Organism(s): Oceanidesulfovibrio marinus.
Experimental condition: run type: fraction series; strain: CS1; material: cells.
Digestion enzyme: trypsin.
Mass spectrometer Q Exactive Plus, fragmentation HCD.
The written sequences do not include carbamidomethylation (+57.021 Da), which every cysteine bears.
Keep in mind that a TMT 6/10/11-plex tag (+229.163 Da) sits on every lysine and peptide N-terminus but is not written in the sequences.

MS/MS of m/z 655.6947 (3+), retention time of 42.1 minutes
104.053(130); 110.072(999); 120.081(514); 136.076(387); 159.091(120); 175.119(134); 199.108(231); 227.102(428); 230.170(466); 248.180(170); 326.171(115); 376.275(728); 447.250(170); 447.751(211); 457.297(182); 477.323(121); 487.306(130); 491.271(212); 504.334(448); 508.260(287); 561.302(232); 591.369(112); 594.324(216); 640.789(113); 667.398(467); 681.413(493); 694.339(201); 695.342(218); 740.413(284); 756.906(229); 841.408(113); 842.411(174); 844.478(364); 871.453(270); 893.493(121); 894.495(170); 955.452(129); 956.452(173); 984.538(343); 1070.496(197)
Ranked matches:
  NIPADMIHYGFTK: 99%
Precursor error: +1.4 ppm | Bonds covered: 8 of 12 | Protein: Oxidoreductase (DQK91_10765, A0A6P1ZH03) | Position in protein: 146-158 | Organism: Oceanidesulfovibrio marinus | Neutral mass: 1964.062 Da | Cleavage: one end was not made by the enzyme | Order not shown by the fragments: N1-I2, P3-D5, G10-F11
Peak labels:
| m/z | ion |
|---|---|
| 104.05 | Imm-M |
| 110.07 | Imm-H |
| 120.08 | Imm-F |
| 136.08 | Imm-Y |
| 230.17 | tag ion |
| 376.28 | y1 |
| 457.30 | b2 |
| 477.32 | y2 |
| 491.27 | y6++ |
| 561.30 | b8++ |
| 681.41 | y4 |
| 740.41 | b5 |
| 844.48 | y5 |
| 871.45 | b6 |
| 984.54 | b7 |